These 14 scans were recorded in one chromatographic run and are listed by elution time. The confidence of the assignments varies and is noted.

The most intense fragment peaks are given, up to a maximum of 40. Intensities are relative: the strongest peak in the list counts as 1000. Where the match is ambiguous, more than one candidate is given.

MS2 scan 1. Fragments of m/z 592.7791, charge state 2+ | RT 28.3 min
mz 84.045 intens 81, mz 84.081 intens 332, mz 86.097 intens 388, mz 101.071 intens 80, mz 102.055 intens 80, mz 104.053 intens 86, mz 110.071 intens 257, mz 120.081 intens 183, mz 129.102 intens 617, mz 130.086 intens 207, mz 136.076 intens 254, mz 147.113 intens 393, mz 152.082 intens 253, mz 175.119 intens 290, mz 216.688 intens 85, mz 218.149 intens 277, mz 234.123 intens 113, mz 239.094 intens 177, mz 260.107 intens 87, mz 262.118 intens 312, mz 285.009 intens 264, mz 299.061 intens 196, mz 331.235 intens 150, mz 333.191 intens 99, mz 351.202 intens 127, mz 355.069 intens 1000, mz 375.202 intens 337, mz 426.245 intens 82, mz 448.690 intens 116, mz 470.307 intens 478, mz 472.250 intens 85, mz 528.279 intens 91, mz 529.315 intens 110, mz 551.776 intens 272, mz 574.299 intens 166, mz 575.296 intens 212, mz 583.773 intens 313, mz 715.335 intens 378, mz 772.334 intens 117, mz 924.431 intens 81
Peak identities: y1 = 147.113, y2 = 218.149, y4 = 426.245, b7²⁺ = 448.690, y1-H2O = 129.102, y1-NH3 = 130.086, a1 = 152.082, parent-H2O²⁺ = 583.773, imm K-NH3 = 84.081, imm L/I = 86.097, imm M = 104.053, imm H = 110.071, imm F = 120.081
Best match: [Acetyl]-HM[Oxidation]GLFDHAAK
Conf.: 35%
Competing matches: none of these, probability 65%

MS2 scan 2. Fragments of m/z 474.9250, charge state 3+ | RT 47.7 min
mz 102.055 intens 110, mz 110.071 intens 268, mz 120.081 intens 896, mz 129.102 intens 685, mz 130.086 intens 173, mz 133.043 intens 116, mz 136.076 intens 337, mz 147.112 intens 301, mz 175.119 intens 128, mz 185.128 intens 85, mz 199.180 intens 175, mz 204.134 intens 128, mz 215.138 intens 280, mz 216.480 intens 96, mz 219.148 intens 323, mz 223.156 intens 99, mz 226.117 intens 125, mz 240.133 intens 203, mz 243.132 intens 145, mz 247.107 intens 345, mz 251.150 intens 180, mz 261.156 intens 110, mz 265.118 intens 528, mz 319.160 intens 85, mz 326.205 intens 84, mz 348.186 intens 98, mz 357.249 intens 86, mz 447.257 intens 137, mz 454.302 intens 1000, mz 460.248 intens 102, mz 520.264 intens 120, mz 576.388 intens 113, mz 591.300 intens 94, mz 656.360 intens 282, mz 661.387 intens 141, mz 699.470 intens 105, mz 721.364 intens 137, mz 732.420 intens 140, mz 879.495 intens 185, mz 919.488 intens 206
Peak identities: y1 = 147.112, y2 = 261.156, y3 = 348.186, y4 = 447.257, y8 = 919.488, y8²⁺ = 460.248, y1-H2O = 129.102, y1-NH3 = 130.086, a2 = 219.148, imm E = 102.055, imm F = 120.081
Best match: FVEKPQ[Deamidated]VFVSNK
Conf.: 80%
Competing matches: none of these, probability 20%

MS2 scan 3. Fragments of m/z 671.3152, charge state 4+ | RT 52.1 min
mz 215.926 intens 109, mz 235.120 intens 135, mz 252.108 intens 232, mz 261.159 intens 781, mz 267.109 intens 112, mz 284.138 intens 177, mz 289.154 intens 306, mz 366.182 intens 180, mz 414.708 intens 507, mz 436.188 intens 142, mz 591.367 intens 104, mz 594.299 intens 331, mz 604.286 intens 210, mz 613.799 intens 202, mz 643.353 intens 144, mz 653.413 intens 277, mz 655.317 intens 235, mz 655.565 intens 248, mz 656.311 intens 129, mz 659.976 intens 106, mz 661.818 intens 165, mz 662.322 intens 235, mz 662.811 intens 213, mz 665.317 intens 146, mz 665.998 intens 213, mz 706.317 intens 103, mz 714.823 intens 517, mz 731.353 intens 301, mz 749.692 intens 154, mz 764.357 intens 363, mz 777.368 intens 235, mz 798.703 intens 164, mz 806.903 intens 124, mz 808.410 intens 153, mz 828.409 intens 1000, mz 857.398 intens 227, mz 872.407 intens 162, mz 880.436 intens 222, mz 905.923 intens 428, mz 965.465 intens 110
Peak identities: y5 = 594.299, y6 = 731.353, y6²⁺ = 366.182, y7 = 828.409, y7²⁺ = 414.708, y8 = 965.465, y10²⁺ = 613.799, y12²⁺ = 714.823, y13²⁺ = 764.357, y14²⁺ = 857.398, y15²⁺ = 905.923, y15³⁺ = 604.286, y20³⁺ = 749.692, y21³⁺ = 798.703, b2 = 289.154, b3 = 436.188, b8 = 872.407, b8-CH4SO = 808.410, b12-H2O²⁺ = 662.322, b12-NH3²⁺ = 662.811, a2 = 261.159, parent-CH4SO⁴⁺ = 655.317, HP internal = 235.120, NH internal = 252.108, PW internal = 284.138, parent-CH4SO⁴⁺+i = 655.565
Best match: [Delta:H(2)C(2)]-VYM[Oxidation]GHGGKPWVSDFNHPHYQAGR
Conf.: 85%
Competing matches: none of these, probability 15%
Mods: an acetaldehyde adduct on the N-terminus and oxidation on M3; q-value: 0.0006; Organism: Mus musculus; Residues whose order the peaks leave open: V1-Y2, G4-K8, S12-D13, F14-N15, Y19-R23

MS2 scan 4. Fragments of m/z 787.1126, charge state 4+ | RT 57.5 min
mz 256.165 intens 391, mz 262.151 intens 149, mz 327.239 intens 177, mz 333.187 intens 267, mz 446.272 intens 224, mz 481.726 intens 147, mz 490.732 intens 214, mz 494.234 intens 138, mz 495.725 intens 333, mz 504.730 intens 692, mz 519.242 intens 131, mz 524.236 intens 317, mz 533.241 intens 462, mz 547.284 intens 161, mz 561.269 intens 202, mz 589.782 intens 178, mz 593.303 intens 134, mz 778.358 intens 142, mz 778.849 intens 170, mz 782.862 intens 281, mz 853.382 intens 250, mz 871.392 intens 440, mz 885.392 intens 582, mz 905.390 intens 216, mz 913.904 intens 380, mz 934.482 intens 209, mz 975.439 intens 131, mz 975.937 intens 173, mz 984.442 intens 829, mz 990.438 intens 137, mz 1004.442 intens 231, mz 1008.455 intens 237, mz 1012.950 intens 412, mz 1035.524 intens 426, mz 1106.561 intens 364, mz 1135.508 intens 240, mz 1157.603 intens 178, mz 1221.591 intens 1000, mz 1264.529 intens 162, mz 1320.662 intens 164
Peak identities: no assignments
Best match: no confident match

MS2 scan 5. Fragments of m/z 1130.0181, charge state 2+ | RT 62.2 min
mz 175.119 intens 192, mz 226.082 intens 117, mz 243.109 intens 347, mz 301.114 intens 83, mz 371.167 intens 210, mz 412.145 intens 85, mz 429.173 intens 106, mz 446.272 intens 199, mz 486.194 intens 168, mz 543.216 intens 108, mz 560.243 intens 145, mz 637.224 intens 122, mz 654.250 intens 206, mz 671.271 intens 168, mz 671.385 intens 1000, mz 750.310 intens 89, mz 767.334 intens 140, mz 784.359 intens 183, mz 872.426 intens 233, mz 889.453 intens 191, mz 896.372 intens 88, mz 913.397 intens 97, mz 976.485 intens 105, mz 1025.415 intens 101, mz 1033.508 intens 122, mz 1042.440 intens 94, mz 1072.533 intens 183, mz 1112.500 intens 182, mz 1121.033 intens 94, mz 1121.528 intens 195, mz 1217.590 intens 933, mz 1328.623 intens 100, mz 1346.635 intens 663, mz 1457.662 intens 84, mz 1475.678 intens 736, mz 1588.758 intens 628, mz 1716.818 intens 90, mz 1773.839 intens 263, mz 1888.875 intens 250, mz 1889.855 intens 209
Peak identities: y1 = 175.119, y4 = 446.272, y7 = 671.385, y8 = 889.453, y9 = 976.485, y10 = 1033.508, y12 = 1217.590, y13 = 1346.635, y14 = 1475.678, y15 = 1588.758, y16 = 1716.818, y17 = 1773.839, y18 = 1888.875, b2 = 243.109, b3 = 371.167, b4 = 486.194, b5 = 543.216, b6 = 671.271, b7 = 784.359, b8 = 913.397, b9 = 1042.440, y8-NH3 = 872.426, y13-H2O = 1328.623, y14-H2O = 1457.662, b2-NH3 = 226.082, b6-NH3 = 654.250, b7-NH3 = 767.334, b8-NH3 = 896.372, b9-NH3 = 1025.415, QDG internal = 301.114, QQDG internal = 429.173
Best match: NQQDGQLEESPGSW[Dioxidation]PGAGTIR
Conf.: 90%
Competing matches: none
Mods: dioxidation on W14; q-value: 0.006; Organism: Mus musculus; Residues whose order the peaks leave open: N1-Q2, S10-P11, P15-A17, G18-I20

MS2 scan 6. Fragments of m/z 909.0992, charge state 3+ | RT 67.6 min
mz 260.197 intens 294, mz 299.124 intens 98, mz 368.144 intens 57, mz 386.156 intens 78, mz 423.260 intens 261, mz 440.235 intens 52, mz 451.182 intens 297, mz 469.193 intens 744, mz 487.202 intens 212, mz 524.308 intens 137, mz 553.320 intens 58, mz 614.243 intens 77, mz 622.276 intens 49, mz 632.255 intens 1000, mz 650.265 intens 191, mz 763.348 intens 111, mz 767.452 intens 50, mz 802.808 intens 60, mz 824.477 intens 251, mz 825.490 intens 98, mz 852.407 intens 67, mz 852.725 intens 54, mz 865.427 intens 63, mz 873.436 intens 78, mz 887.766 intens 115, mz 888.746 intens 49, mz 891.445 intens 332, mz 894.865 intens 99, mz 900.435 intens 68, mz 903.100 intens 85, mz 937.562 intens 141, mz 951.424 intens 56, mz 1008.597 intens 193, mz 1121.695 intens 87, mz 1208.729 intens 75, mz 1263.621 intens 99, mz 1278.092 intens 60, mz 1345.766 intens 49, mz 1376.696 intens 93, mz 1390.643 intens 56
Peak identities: y4 = 440.235, y5 = 553.320, y7 = 767.452, y8 = 824.477, y9 = 937.562, y10 = 1008.597, y11 = 1121.695, y12 = 1208.729, y13 = 1345.766, y25²⁺ = 1278.092, b7 = 622.276, b16²⁺ = 802.808, b18²⁺ = 894.865, b19²⁺ = 951.424, parent-CH4SO³⁺ = 887.766, parent-H2O³⁺ = 903.100
Best match: AVSGGYSC[Carbamidomethyl]VTM[Oxidation]GGDHSLAIGTIIGHAR and a sodium ion in place of a proton (+21.982 Da), position not fixed by the fragments
Conf.: 40%
Competing matches: none of these, probability 60%

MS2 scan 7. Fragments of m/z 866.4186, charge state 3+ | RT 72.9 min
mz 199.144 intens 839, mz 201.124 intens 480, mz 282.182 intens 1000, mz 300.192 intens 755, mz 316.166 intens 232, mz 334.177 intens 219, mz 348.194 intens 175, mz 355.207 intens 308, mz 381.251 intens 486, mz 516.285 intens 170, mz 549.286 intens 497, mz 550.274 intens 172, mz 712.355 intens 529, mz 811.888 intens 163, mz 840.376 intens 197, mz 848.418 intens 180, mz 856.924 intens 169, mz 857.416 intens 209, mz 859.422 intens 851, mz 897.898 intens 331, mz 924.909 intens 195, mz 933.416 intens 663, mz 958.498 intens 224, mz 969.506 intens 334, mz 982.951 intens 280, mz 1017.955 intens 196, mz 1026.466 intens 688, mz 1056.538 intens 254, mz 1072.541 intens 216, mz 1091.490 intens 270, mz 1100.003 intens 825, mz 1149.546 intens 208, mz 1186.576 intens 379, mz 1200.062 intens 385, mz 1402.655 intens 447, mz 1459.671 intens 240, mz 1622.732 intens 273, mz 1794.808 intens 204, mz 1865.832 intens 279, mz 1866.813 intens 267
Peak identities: y3 = 355.207, y5 = 549.286, y6 = 712.355, y7 = 859.422, y8 = 958.498, y9 = 1072.541, y10 = 1186.576, y12 = 1459.671, y13 = 1622.732, y14²⁺ = 840.376, y15 = 1794.808, y15²⁺ = 897.898, y16 = 1865.832, y16²⁺ = 933.416, y17²⁺ = 982.951, y18²⁺ = 1026.466, y19²⁺ = 1100.003, y20²⁺ = 1149.546, y21²⁺ = 1200.062, b2 = 199.144, b3 = 300.192, y2-NH3 = 201.124, y16-NH3²⁺ = 924.909, y18-NH3²⁺ = 1017.955, y19-NH3²⁺ = 1091.490, b3-H2O = 282.182, b4-H2O = 381.251, VFS-H2O internal = 316.166, VFS internal = 334.177, TVF internal = 348.194
Best match: VVTVFSVADGYSE[Carbamidomethyl]NNVFYGHHAK
Conf.: 35%
Competing matches: VVTVFSVAD[Carbamidomethyl]GYSENNVFYGHHAK, probability 35%; none of these, probability 30%
The site of the modification is ambiguous.

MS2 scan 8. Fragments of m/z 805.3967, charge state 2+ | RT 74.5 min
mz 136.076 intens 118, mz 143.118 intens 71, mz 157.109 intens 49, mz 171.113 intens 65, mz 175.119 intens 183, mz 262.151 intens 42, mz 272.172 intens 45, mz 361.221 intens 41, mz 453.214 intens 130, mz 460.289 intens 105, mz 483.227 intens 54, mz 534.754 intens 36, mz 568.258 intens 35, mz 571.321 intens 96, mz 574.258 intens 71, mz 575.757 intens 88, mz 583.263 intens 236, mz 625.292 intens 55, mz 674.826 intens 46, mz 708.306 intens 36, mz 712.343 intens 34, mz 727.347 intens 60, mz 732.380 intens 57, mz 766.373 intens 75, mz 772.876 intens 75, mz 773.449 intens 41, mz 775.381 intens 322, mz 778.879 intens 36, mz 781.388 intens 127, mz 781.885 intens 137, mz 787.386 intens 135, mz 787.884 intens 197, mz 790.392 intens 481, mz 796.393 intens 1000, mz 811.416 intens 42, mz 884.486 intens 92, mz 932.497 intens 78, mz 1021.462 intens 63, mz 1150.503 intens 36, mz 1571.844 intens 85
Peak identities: y1 = 175.119, y2 = 262.151, y3 = 361.221, y4 = 460.289, y7 = 773.449, y9²⁺ = 534.754, y13²⁺ = 712.343, b10 = 1021.462, b11 = 1150.503, y1-H2O = 157.109, y5-H2O = 571.321, y10-NH3²⁺ = 583.263, y12-H2O²⁺ = 674.826, parent-H2O²⁺ = 796.393, GL-CO internal = 143.118, GL internal = 171.113
Best match: SVGLANQELAEVVSR plus a calcium ion in place of two protons (+37.947 Da), site not determined
Conf.: 90%
Competing matches: none
Organism: Mus musculus

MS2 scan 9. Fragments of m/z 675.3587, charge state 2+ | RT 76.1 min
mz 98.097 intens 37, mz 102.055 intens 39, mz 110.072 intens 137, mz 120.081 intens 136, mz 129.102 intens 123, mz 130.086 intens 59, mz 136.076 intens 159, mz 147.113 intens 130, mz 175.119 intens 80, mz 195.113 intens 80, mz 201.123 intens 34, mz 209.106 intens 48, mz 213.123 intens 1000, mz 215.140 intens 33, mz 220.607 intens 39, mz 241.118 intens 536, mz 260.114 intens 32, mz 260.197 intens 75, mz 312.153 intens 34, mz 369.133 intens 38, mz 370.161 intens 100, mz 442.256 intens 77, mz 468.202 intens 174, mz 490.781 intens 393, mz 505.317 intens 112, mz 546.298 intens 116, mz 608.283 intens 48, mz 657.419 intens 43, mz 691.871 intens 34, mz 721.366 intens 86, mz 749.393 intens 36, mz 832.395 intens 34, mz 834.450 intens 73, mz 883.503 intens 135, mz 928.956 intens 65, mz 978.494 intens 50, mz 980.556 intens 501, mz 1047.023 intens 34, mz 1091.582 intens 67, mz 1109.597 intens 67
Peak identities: y1 = 147.113, y2 = 260.197, y7 = 883.503, y7²⁺ = 442.256, y8 = 980.556, y8²⁺ = 490.781, y9 = 1109.597, b2 = 241.118, b3 = 370.161, y1-H2O = 129.102, y1-NH3 = 130.086, y9-H2O = 1091.582, y9-H2O²⁺ = 546.298, a2 = 213.123, PP internal = 195.113, PPEHF internal = 608.283, PPEHFI internal = 721.366, imm E = 102.055, imm H = 110.072, imm F = 120.081
Best match: [Delta:H(2)C(2)]-DVEPPEHFILK
Conf.: 75%
Competing matches: none of these, probability 25%

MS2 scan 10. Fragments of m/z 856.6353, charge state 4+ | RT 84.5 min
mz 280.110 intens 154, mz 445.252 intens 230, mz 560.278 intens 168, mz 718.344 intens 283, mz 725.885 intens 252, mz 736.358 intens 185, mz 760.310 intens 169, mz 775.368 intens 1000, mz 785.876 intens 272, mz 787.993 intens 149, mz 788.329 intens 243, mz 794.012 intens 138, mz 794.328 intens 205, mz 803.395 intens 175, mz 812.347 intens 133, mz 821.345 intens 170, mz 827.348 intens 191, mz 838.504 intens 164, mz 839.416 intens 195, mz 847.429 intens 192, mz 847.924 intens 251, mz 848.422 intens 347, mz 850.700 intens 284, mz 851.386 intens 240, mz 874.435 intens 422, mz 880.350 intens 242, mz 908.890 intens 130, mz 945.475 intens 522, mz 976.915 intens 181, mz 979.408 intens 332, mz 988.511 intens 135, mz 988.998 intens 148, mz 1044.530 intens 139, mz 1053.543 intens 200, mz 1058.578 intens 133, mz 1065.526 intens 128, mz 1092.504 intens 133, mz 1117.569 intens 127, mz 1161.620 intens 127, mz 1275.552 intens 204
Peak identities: y4 = 445.252, y5 = 560.278, y7 = 718.344, y8 = 775.368, y9 = 874.435, y10 = 945.475, y11 = 1044.530, y16²⁺ = 736.358, y21²⁺ = 988.998, y22²⁺ = 1053.543, b17²⁺ = 976.915, b24²⁺ = 1275.552, a2 = 280.110
Best match: C[Carbamidomethyl]FSIDNPGYEPEVVAVHPGGDTVAVGGTDGNVR with a calcium ion in place of two protons (+37.947 Da); the site is not settled
Conf.: 40%
Competing matches: none of these, probability 60%

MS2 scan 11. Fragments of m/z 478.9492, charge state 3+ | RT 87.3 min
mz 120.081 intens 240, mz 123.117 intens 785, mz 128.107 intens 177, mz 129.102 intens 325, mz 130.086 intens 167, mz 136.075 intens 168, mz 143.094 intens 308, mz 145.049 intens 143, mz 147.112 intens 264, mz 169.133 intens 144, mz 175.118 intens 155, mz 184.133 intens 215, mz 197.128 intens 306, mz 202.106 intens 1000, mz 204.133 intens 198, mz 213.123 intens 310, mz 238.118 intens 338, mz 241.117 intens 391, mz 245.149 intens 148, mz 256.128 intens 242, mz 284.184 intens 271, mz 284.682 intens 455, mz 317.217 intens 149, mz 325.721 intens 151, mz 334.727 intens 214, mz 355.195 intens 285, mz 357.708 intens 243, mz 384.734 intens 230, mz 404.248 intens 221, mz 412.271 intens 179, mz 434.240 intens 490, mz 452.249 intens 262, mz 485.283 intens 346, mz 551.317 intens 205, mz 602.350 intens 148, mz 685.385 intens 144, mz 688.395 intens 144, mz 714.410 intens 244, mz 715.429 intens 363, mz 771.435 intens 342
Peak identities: y1 = 147.112, y2 = 204.133, y3 = 317.217, y4 = 404.248, y7 = 714.410, y7²⁺ = 357.708, y8 = 771.435, b2 = 197.128, b5 = 452.249, b6 = 551.317, y1-H2O = 129.102, y1-NH3 = 130.086, b5-H2O = 434.240, a2 = 169.133, APS-H2O internal = 238.118, APS internal = 256.128, PSAV internal = 355.195
Best match: [Delta:H(2)C(2)]-VAPSAVLGPNVSIGK
Conf.: 90%
Competing matches: none
Mods: an acetaldehyde adduct on the N-terminus; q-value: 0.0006; Organism: Mus musculus; Residues whose order the peaks leave open: V1-A2, P3-A5, P9-V11

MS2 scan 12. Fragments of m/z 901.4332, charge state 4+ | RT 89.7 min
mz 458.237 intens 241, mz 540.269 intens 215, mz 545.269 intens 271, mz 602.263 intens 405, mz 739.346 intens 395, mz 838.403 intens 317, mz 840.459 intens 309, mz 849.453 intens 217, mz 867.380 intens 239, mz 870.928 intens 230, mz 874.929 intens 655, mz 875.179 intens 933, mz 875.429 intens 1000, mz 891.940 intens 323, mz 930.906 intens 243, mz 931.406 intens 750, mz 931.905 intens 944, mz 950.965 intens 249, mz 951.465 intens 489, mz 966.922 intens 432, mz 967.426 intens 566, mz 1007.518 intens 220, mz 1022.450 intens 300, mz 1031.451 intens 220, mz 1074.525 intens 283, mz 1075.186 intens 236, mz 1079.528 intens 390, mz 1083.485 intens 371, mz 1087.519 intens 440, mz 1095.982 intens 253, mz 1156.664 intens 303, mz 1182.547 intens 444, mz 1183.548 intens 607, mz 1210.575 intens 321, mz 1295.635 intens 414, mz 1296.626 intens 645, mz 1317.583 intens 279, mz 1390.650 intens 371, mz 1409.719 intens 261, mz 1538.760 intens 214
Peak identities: y13 = 1390.650, b7 = 838.403, b8 = 951.465, b9 = 1079.528, b9²⁺ = 540.269, b10 = 1210.575, b15-H2O²⁺ = 874.929, b15-NH3²⁺ = 875.429, b20-NH3²⁺ = 1182.547
Best match: DVMQNHLLQMLC[Carbamidomethyl]LVAM[Oxidation]EK[Acetyl]PATTGSDDVRDEK
Conf.: 30%
Competing matches: DVMQNHLLQM[Oxidation]LC[Carbamidomethyl]LVAMEK[Acetyl]PATTGSDDVRDEK, probability 10%; none of these, probability 60%
The site of the modification is ambiguous.

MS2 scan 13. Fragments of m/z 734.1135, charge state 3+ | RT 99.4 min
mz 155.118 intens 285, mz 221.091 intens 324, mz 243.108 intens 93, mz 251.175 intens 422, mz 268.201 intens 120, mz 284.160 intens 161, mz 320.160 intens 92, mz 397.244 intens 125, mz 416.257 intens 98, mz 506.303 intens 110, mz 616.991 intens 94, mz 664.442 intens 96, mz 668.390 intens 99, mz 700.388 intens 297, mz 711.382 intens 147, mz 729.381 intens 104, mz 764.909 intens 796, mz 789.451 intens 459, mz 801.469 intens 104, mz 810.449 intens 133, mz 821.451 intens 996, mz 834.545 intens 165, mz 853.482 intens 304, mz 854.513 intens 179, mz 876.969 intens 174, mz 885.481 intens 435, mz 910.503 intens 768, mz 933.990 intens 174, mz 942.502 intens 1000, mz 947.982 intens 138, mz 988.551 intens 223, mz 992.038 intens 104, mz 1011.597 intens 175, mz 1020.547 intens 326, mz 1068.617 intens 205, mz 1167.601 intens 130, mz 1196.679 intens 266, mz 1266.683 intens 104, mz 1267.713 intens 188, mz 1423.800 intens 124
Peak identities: y7 = 801.469, y9 = 1011.597, y9²⁺ = 506.303, y10 = 1068.617, y12 = 1196.679, y13 = 1267.713, y15 = 1423.800, b2 = 268.201, b6 = 664.442, b8 = 834.545, b2-NH3 = 251.175
Best match: [Delta:H(2)C(2)]-LKPSVIIGVAGAGPLFTHGVIK
Conf.: 35%
Competing matches: none of these, probability 65%

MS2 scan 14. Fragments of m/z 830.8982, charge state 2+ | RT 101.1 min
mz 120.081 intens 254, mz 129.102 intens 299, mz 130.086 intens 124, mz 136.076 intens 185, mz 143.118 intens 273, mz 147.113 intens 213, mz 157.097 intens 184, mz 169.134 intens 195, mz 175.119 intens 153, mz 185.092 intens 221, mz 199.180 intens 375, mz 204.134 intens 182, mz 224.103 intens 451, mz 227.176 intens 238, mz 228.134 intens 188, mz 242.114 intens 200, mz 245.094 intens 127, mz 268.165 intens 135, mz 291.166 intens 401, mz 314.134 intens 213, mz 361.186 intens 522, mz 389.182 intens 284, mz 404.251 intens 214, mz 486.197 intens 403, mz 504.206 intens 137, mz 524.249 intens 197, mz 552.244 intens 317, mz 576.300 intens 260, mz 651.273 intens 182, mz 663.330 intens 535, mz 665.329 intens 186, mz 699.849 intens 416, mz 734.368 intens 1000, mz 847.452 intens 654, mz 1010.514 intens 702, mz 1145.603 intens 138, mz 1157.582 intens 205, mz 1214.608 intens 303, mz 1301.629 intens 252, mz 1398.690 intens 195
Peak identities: y1 = 147.113, y2 = 204.134, y3 = 291.166, y4 = 404.251, y6 = 576.300, y7 = 663.330, y8 = 734.368, y9 = 847.452, y10 = 1010.514, y11 = 1157.582, y12 = 1214.608, y13 = 1301.629, y14 = 1398.690, y14²⁺ = 699.849, b5 = 504.206, b6 = 651.273, y1-H2O = 129.102, y1-NH3 = 130.086, b2-H2O = 245.094, b5-H2O = 486.197, PS-CO internal = 157.097, PS internal = 185.092, PSG-H2O internal = 224.103, PSG internal = 242.114, PSGF internal = 389.182, PSGFY internal = 552.244, PSGFYI internal = 665.329, imm F = 120.081, imm Y = 136.076
Best match: [Formyl]-YAPSGFYIASGDISGK
Conf.: 85%
Competing matches: none of these, probability 15%
Mods: formylation on the N-terminus; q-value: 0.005; Organism: Mus musculus; Residues whose order the peaks leave open: Y1-A2, G11-D12

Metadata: Source organism: Mus musculus. Recorded for this sample: strain: C57BL/6; material: jejunum enterocytes. Protease used: trypsin. The technique used to fragment the peptides was HCD.